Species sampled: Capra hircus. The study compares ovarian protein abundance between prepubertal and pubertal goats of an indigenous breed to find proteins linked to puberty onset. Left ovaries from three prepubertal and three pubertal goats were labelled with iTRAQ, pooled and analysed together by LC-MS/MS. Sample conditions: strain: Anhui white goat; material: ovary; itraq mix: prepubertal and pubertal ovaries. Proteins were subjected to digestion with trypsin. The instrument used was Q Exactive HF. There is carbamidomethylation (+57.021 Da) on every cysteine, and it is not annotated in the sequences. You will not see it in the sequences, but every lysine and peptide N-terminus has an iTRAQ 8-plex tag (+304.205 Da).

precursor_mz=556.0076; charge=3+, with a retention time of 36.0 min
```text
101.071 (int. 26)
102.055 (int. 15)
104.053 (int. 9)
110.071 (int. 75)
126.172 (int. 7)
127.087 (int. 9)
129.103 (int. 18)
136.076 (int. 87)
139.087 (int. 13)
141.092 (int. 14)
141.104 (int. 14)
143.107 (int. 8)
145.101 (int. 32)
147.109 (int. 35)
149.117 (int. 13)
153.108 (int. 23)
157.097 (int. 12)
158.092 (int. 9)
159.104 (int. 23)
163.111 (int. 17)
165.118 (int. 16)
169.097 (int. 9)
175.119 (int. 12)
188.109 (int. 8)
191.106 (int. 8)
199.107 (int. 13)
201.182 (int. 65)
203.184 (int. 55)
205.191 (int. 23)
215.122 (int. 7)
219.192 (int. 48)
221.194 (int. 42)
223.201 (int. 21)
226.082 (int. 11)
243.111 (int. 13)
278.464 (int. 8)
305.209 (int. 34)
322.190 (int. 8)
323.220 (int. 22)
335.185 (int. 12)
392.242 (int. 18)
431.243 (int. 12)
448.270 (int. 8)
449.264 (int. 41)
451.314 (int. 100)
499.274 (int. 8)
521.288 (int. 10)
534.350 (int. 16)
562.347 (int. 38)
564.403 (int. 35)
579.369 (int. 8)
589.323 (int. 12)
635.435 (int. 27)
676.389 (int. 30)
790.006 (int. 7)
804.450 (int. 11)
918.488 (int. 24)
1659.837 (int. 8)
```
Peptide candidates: {"SGLNQNLALK": "99%"}
Mods: only the fixed ones | Chemical formula: C59[13C]14H128N20[15N]2O21 | Share of listed intensity explained: 31% | Backbone bonds with an ion: 9 of 9 | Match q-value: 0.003
Identified fragments: y1 +K at 451.314; y2 +L at 564.403; y3 +A at 635.435; b1 +S at 392.242; b2 +G at 449.264; b3 +L at 562.347; b4 +N at 676.389; b5 +Q at 804.450; b6 +N at 918.488; a3 at 534.350; Imm-Q at 101.071; tag ion at 305.209